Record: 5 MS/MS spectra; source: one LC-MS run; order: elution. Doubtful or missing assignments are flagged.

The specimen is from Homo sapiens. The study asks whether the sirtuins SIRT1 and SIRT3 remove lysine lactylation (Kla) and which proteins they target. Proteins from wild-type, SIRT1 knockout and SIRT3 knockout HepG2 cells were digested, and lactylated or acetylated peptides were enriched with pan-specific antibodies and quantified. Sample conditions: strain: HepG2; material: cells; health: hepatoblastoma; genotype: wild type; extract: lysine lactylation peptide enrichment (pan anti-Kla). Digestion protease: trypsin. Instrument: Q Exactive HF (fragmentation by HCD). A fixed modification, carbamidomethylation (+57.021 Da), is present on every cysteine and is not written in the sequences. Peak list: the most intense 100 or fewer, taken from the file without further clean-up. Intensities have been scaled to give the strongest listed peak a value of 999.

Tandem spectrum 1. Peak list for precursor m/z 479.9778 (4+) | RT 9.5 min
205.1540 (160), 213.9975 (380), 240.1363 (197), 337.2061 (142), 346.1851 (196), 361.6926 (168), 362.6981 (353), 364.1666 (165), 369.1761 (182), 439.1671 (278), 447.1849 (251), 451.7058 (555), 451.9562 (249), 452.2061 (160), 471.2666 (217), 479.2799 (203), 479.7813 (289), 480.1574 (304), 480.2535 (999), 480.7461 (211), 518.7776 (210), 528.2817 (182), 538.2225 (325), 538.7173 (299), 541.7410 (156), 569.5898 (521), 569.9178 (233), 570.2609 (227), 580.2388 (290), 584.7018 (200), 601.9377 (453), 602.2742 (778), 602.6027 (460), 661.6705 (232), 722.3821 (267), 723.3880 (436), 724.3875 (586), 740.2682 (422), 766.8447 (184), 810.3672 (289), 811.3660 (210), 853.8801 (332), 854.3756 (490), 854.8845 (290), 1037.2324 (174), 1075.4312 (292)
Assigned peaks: y3 (364.17); y7^2+ (439.17); y15^4+ (451.71); y15^4+ isotope (451.96); y15^4+ 2nd isotope (452.21); y9^2+ (538.22); y14^3+ (569.59); y5 (580.24); y15^3+ (601.94); y10^2+ (602.27); y6 (740.27); y12^2+ (766.84); y13^2+ (810.37); y14^2+ (853.88); y14^2+ isotope (854.38); y14^2+ 2nd isotope (854.88); y9 (1075.43)
Putative peptide: LPSSK[Lactyl]EKPTHCSECGK - more likely than not; else LPSSKEK[Lactyl]PTHCSECGK - less likely
Source protein: Zinc finger protein 217 (ZNF217, O75362); Organism: Homo sapiens; Measured neutral mass: 1915.882 Da

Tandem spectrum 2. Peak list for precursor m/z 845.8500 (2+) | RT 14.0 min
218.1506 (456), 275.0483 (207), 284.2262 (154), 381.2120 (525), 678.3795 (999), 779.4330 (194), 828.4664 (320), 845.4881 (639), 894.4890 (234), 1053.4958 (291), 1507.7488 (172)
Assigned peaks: y2 (218.15); y3 (381.21); y5 (678.38); y6 (779.43); y8 (1053.50)
Putative peptide: SECNM[Oxidation]CNTPK[Lactyl]YAK - about even
Measured neutral mass: 1689.685 Da

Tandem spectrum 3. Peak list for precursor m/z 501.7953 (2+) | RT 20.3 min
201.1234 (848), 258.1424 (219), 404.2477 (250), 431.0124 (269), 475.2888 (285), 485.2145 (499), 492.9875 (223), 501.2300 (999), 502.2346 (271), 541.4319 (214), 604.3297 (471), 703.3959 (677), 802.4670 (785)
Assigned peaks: b2 (201.12); internal GK[Lactyl] (258.14); y3 (404.25); y4 (475.29); y5 (604.33); y6 (703.40); y7 (802.47)
Putative peptide: TVVVEAGK[Lactyl]K - highly likely; else TVVVEAGKK[Lactyl] - less likely
Precursor mass error: +0.3 ppm; Source protein: TOX high mobility group box family member 4 (TOX4, O94842); Organism: Homo sapiens; Measured neutral mass: 1001.576 Da

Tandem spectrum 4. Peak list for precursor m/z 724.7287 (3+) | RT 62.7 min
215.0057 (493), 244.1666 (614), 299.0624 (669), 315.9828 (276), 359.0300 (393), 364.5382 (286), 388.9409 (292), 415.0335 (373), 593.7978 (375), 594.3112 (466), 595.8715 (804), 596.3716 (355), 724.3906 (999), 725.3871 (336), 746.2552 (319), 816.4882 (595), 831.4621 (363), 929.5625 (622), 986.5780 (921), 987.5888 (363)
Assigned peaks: y2 (244.17); y12^2+ (593.80); b7 (816.49); y9 (831.46); b8 (929.56); b9 (986.58); b9 isotope (987.59)
Putative peptide: K[Lactyl]PRPPPALGPEETSASAGLPK - about even
Measured neutral mass: 2171.164 Da

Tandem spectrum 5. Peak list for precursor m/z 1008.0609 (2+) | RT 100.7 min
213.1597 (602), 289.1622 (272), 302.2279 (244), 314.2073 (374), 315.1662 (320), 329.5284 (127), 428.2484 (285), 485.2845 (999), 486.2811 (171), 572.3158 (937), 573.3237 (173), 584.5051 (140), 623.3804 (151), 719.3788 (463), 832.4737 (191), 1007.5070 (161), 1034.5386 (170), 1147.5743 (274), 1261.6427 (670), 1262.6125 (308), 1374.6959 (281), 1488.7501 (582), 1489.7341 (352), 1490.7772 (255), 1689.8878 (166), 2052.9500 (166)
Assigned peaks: b2 (213.16); y2 (289.16); internal LK[Lactyl] (314.21); internal K[Lactyl]N (315.17); internal LK[Lactyl]N (428.25); y4 (485.28); y5 (572.32); y5 isotope (573.32); b5-NH3 (623.38); y6 (719.38); y7 (832.47); y10 (1147.57); y11 (1261.64); y12 (1374.70); y13 (1488.75)
Putative peptide: LVLK[Lactyl]NLNNSNLFSPVNR with an M+1 precursor - highly likely
Source protein: Nuclear pore complex protein Nup98-Nup96 (NUP98, P52948); Organism: Homo sapiens; Measured neutral mass: 2014.107 Da (M+1 peak)